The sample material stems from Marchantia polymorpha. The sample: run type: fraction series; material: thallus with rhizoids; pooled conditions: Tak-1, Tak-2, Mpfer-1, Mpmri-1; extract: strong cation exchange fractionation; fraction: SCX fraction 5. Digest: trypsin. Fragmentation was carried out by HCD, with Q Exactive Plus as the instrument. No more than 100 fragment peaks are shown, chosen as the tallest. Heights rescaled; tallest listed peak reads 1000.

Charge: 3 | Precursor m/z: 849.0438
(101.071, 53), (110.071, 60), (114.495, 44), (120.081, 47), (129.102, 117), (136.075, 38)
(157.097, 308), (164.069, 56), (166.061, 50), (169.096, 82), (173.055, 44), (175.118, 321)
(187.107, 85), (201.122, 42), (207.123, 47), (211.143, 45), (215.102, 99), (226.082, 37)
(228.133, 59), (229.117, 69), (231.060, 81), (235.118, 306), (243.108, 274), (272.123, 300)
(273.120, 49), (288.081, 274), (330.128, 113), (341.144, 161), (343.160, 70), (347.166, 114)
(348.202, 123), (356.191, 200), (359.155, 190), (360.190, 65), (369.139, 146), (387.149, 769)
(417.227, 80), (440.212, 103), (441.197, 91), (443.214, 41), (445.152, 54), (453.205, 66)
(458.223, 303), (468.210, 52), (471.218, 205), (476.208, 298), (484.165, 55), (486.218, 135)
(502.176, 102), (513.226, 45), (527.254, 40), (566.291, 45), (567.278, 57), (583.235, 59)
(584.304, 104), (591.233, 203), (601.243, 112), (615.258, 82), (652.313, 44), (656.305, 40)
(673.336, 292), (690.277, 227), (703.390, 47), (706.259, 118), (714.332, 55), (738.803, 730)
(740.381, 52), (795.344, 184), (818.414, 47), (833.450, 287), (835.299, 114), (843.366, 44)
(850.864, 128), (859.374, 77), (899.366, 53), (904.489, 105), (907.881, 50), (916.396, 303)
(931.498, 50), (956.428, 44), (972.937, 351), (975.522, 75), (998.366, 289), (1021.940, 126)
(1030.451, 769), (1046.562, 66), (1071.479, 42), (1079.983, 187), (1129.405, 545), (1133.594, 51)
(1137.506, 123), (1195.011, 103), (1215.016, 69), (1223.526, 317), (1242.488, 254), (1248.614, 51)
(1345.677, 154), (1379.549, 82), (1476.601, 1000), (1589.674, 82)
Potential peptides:
- VGDDVDLNQLPHIMYEDDEGDR [99%]
Explained intensity: 82% | Backbone bonds with an ion: 20 of 21 | Neutral mass: 2544.110 Da | Residues the ladder does not order: G20-D21
Peak identities: y1 = 175.118, y3 = 347.166, y4 = 476.208, y5 = 591.233, y6 = 706.259, y7 = 835.299, y8 = 998.366, y9 = 1129.405, y10 = 1242.488, y11 = 1379.549, y11(2+) = 690.277, y12 = 1476.601, y12(2+) = 738.803, y13 = 1589.674, y13(2+) = 795.344, y14(2+) = 859.374, y15(2+) = 916.396, y16(2+) = 972.937, y17(2+) = 1030.451, y18(2+) = 1079.983, y19(2+) = 1137.506, y20(2+) = 1195.011, y21(2+) = 1223.526, b2 = 157.097, b3 = 272.123, b4 = 387.149, b5 = 486.218, b6 = 601.243, b7 = 714.332, b9 = 956.428, b12(2+) = 652.313, y2-17 = 273.120, y14-17(2+) = 850.864, y15-17(2+) = 907.881, y17-17(2+) = 1021.940, y18-17(2+) = 1071.479, y21-17(2+) = 1215.016, b4-18 = 369.139, b5-18 = 468.210, b6-18 = 583.235, a2 = 129.102, a4 = 359.155, a5 = 458.223, prec-17(3+) = 843.366, int. GD = 173.055, int. DV-28 = 187.107, int. DL-28 = 201.122, int. PH-28 = 207.123, int. LP = 211.143, int. DV = 215.102, int. LN = 228.133, int. DL = 229.117, int. DD = 231.060, int. PH = 235.118, int. NQ = 243.108, int. GDD = 288.081, int. DDV = 330.128, int. DLN = 343.160, int. LPH = 348.202, int. LNQ = 356.191, int. DVDL = 443.214, int. DDVD = 445.152, int. DLNQ = 471.218, immonium Q = 101.071, immonium H = 110.071, immonium Y = 136.075
Looks chimeric with: ASNPFGVGAGQVNPNSAAAPGLIYDR (3+), giving y3 = 453.205, y4 = 566.291, y7 = 833.450, y8 = 904.489, y9 = 975.522, y10 = 1046.562, y11 = 1133.594